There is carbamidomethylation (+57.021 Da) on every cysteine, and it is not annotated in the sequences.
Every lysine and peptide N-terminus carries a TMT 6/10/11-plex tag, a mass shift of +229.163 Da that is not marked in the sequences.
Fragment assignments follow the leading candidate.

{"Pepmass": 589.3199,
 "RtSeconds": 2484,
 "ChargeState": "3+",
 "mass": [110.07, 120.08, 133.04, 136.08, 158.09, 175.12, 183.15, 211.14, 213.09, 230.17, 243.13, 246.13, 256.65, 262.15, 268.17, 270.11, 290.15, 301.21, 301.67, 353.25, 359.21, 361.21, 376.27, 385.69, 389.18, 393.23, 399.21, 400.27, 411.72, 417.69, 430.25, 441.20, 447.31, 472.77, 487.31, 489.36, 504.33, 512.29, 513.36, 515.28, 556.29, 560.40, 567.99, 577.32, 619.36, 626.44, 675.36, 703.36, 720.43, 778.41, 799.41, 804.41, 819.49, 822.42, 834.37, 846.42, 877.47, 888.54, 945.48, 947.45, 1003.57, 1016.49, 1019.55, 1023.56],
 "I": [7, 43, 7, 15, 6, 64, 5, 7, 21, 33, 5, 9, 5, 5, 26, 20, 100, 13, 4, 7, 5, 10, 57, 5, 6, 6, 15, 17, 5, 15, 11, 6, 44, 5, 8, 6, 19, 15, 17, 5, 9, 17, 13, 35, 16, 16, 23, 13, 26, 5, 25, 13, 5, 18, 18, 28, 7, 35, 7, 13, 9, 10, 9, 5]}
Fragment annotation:
376.27 → y1+
447.31 → y2+
560.40 → y3+
720.43 → y4+
819.49 → y5+
361.21 → b1+
515.28 → b3+
834.37 → b6+
947.45 → b7+
133.04 → imm(C(cam))
230.17 → whole tag
ID: MPGM[Oxidation]DGLVCIAK
How sure: 0.99
Alternatives: none found
Modified residues: oxidation on M4
Elemental formula: C70[13C]8H134N16[15N]2O21S3
Mass error: +2.1 ppm
Explained intensity: 22%
Bonds covered: 8 of 11
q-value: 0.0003
Order not shown by the fragments: P2-G3, M4-G6
Another precursor seems to contribute: EAFPGDVFYLHSR, 3+, precursor 589.64. Ions: y1+ 175.12, y2+ 262.15, y3+ 399.21, b2+ 430.25, y4+ 512.29, b3+ 577.32, y5+ 675.36, y6+ 822.42, b6+ 846.42, b7+ 945.48

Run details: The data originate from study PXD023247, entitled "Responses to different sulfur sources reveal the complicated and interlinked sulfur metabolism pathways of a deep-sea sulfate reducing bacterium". The material is from Oceanidesulfovibrio marinus. The digestion used trypsin. The peptide ions were fragmented by HCD; the mass spectrometer was Q Exactive Plus.